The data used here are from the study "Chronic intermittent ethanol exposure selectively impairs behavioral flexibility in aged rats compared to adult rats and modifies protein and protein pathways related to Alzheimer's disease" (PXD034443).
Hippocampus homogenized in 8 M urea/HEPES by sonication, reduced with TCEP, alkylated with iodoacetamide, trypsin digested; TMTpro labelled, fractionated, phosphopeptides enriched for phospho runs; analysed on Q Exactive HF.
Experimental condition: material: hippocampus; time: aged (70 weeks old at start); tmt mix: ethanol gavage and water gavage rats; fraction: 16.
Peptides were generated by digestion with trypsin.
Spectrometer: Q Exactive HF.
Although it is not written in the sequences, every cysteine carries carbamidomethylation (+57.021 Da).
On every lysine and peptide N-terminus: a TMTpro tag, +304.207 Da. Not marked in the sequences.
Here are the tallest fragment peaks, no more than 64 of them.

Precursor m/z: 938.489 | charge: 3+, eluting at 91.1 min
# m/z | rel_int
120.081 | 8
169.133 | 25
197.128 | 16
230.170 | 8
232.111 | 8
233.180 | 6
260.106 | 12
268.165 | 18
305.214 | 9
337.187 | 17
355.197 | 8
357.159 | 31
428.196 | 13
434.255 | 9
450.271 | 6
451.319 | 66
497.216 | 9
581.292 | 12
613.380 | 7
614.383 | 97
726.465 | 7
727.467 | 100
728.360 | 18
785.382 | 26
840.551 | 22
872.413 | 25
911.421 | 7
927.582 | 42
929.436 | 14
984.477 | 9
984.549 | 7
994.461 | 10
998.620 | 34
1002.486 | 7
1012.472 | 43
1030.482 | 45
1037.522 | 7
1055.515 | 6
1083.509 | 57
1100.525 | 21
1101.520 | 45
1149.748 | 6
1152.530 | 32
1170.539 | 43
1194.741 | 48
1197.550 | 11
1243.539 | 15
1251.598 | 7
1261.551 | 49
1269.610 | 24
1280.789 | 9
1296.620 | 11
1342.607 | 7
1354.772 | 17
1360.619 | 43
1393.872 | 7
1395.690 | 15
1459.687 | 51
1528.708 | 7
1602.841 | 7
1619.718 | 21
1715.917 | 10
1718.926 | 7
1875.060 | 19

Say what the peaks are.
{"727.467": "y3", "614.383": "y2", "451.319": "y1", "1083.509": "b8-H2O", "1459.687": "b11", "1261.551": "b9", "1194.741": "y8", "1101.520": "b8", "1030.482": "b7", "1360.619": "b10", "1012.472": "b7-H2O", "927.582": "y5", "998.620": "y6", "357.159": "int(VCP)", "785.382": "b4", "872.413": "b5", "169.133": "int(PV-CO)", "840.551": "y4", "1619.718": "b12", "268.165": "int(PVA)", "728.360": "b3", "1354.772": "y9", "197.128": "int(PV)", "1395.690": "b11-CH4SO", "1243.539": "b9-H2O", "929.436": "b6", "428.196": "int(CPVA)", "581.292": "b2", "260.106": "int(CV)", "1197.550": "b9-CH4SO", "1296.620": "b10-CH4SO", "305.214": "tag ion", "434.255": "b1", "120.081": "imm F", "355.197": "int(PVAS)", "232.111": "int(CV-CO)", "1037.522": "b8-CH4SO", "1002.486": "a7", "911.421": "b6-H2O", "1342.607": "b10-H2O"}

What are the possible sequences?
EM(ox)FGSGTACVVCPVASILYK 99%

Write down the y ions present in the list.
y1, y2, y3, y4, y5, y6, y8 and y9.

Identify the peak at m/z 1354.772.
The signal at m/z 1354.772 is annotated y9: the last 9 residues (CPVASILYK), charge 1+.